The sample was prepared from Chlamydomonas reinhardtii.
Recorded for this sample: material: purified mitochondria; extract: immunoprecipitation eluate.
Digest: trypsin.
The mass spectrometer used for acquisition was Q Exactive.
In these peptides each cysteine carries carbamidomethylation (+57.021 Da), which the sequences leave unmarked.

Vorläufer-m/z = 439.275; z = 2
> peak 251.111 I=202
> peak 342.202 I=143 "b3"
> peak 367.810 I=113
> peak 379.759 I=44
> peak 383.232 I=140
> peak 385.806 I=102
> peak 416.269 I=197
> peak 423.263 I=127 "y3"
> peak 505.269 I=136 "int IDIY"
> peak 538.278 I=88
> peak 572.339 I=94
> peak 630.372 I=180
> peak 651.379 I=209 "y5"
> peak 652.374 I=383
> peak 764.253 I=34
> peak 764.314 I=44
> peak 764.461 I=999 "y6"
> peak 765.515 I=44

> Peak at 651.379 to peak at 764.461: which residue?
It works out to 113.082, which fits leucine or isoleucine (L/I) (residue mass 113.084).

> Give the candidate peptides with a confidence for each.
{"LIDIYLK": "very likely, 95%"}